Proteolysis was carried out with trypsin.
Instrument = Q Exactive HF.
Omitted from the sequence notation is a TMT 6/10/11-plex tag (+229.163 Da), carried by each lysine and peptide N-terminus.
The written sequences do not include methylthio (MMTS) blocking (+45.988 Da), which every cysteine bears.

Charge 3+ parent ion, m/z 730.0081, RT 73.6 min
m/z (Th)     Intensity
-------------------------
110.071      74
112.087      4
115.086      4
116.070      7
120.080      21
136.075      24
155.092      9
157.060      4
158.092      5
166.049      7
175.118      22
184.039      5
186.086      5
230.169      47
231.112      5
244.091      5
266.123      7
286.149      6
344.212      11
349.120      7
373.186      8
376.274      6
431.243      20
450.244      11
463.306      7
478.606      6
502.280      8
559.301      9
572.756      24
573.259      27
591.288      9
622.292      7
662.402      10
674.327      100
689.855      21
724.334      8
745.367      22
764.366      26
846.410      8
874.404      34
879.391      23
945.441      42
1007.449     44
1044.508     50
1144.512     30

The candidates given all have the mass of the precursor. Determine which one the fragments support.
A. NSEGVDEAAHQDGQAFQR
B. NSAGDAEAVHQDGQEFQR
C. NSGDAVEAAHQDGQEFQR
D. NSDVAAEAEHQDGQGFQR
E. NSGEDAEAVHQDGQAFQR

Candidate B.

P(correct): 0.99
Marked peaks: y1+ at 175.118; y3+ at 450.244; y6+ at 764.366; y7+ at 879.391; y8+ at 1007.449; y9+ at 1144.512; y9++ at 572.756; y10++ at 622.292; b1+ at 344.212; b2+ at 431.243; b3+ at 502.280; b4+ at 559.301; b5+ at 674.327; b6+ at 745.367; b7+ at 874.404; b8+ at 945.441; b9+ at 1044.508; b10++ at 591.288; y1-NH3+ at 158.092; y2-NH3+ at 286.149; a7+ at 846.410; parent-NH3+++ at 724.334; int. GQ at 186.086; int. QD at 244.091; int. HQ at 266.123; imm. H at 110.071; imm. R-NH3 at 112.087; imm. F at 120.080; whole tag at 230.169; y9++ isotope at 573.259